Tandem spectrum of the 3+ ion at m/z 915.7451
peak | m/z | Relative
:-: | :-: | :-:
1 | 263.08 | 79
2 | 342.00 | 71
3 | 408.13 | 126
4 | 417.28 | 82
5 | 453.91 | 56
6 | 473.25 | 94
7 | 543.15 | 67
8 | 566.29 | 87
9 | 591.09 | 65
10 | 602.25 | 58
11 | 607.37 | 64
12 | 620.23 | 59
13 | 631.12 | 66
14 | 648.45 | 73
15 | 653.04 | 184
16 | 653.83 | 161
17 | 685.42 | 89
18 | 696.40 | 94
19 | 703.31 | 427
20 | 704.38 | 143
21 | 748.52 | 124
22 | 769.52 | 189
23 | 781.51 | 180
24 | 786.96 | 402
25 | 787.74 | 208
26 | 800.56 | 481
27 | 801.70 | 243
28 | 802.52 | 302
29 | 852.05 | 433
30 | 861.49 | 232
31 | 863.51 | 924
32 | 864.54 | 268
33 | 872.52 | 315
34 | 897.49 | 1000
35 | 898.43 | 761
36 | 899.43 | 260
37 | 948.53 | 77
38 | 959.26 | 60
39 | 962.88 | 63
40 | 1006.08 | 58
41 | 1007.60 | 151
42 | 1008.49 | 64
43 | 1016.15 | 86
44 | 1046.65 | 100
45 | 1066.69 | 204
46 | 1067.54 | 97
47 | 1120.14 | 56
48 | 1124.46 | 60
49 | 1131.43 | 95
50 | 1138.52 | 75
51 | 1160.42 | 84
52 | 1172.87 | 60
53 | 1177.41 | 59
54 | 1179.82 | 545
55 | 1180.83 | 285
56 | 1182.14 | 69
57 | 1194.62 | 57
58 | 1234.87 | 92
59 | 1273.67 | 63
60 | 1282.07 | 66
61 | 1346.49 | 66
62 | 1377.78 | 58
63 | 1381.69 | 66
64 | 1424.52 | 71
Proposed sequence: EEEPEN[Deamidated]NTVIEGVKEESQPDENTK (prob. 0.35); alternatively EEEPENN[Deamidated]TVIEGVKEESQPDENTK (prob. 0.20); alternatively EEEPENNTVIEGVKEESQ[Deamidated]PDENTK (prob. 0.15); alternatively EEEPENNTVIEGVKEESQPDEN[Deamidated]TK (prob. 0.05)
Neutral mass: 2744.213 Da
Fragment matches (first sequence): 473.25: y4-H2O; 653.04: y11(2+); 685.42: y6-H2O; 703.31: y6; 704.38: y6 isotope; 786.96: y21(3+); 852.05: y15(2+); 1066.69: y19(2+); 1131.43: y20(2+); 1138.52: b10-H2O; 1179.82: y21(2+); 1424.52: b13-NH3

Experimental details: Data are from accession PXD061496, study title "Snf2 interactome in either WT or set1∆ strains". organism=Saccharomyces cerevisiae. Snf2-GFP nanobody pull-downs; proteins stacked in NuPAGE gel, in-gel trypsin digestion. Sample conditions: material: Snf2-GFP affinity purification; extract: GFP nanobody pull-down, in-gel trypsin digest. Enzymatic digestion was performed using trypsin. The data come from Orbitrap Fusion. MS2 resolution: low (0.5 m/z tolerance).